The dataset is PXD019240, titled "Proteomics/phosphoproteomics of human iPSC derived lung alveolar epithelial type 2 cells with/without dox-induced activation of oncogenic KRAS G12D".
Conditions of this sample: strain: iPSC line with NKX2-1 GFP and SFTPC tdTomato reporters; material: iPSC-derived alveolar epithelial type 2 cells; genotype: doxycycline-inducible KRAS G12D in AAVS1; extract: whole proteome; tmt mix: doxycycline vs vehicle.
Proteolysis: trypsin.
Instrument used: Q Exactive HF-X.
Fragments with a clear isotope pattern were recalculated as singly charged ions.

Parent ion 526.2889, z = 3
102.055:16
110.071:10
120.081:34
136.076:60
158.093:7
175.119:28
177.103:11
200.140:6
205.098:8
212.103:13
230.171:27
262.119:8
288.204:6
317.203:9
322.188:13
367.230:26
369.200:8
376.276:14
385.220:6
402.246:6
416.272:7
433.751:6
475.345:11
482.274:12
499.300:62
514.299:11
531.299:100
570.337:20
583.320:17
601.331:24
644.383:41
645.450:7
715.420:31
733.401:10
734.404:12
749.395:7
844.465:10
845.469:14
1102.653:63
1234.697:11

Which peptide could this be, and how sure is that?
[+229.1629]-SVDLAEYAPNLR (99%)

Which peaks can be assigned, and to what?
175.119 → y1
288.204 → y2
402.246 → y3
499.300 → y4
570.337 → y5
733.401 → y6
317.203 → b1
416.272 → b2
531.299 → b3
644.383 → b4
715.420 → b5
844.465 → b6
158.093 → y1-NH3
385.220 → y3-NH3
482.274 → y4-NH3
212.103 → int. PN
102.055 → immonium E
136.076 → immonium Y
230.171 → intact tag

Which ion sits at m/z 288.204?
m/z 288.204 is labelled y2, which refers to the last 2 residues (LR), charge 1+.

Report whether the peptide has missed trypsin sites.
No.